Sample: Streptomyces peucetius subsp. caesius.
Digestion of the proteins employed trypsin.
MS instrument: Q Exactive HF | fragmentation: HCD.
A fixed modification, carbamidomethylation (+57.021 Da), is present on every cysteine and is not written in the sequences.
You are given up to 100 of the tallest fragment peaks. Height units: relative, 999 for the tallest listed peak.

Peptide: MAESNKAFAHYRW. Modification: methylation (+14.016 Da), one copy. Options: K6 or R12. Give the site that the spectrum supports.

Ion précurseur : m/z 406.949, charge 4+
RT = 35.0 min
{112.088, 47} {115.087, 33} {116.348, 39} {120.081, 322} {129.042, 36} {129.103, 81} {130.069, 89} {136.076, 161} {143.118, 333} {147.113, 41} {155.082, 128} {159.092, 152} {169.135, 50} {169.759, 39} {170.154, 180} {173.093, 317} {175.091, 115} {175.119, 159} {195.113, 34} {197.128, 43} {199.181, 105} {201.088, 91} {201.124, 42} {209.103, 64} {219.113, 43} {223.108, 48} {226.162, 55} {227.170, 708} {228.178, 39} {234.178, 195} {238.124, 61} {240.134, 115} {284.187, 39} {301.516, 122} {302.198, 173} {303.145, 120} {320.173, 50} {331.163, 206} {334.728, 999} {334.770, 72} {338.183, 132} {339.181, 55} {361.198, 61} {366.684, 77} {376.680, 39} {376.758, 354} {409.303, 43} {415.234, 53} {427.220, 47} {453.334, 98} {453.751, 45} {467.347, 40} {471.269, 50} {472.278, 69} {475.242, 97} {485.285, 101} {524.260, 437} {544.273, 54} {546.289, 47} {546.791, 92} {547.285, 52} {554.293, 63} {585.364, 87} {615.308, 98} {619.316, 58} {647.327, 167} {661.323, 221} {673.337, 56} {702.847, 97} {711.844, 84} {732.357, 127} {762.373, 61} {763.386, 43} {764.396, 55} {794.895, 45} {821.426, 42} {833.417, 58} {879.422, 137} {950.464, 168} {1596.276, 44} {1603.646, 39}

What is seen for y4++ at 331.163, y3+ at 524.260 and y4+ at 661.323 fits K6 and does not fit R12. Site: K6. Peptide: MAESNK(me)AFAHYRW.

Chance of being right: 0.90
Peak annotations: 112.088 (imm(R-NH3)) | 120.081 (imm(F)) | 136.076 (imm(Y)) | 159.092 (imm(W)) | 175.091 (a2+) | 331.163 (y4++) | 361.198 (y2+) | 366.684 (y5++) | 524.260 (y3+) | 546.791 (y8++) | 647.327 (y10++) | 661.323 (y4+) | 702.847 (y11-H2O++) | 711.844 (y11++) | 732.357 (y5+) | 879.422 (y6+) | 950.464 (y7+)